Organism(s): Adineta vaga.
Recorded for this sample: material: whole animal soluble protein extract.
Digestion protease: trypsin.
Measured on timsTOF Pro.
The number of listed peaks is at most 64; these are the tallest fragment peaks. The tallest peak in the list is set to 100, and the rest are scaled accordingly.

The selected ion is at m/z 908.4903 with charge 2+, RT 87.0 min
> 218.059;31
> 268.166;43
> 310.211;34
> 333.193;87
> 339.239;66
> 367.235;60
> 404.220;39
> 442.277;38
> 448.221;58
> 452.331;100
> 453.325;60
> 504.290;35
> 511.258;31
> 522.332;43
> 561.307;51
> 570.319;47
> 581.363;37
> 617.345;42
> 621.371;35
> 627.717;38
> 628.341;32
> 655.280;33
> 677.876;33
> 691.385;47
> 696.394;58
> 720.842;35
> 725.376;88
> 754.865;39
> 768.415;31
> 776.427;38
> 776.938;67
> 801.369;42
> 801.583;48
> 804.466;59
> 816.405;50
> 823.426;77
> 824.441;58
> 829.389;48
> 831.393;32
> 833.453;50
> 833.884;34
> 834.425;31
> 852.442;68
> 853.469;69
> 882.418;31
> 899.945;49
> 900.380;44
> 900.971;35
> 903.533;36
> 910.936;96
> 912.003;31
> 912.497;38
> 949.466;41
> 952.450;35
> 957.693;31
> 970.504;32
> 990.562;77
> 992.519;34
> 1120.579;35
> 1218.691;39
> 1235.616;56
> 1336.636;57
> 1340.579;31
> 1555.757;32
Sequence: LGPVLTDQANFIVDWK (prob. 98%)
Molecular formula: C85H130N20O24
Calculated monoisotopic mass: 1814.9567 Da
Measured neutral mass: 1814.966 Da
Assigned peaks:
333.193	y2
448.221	y3
992.519	y8
1120.579	y9
1235.616	y10
1336.636	y11
725.376	y12^2+
823.426	y14^2+
268.166	b3
367.235	b4
581.363	b6
696.394	b7
824.441	b8
339.239	a4
310.211	internal PVL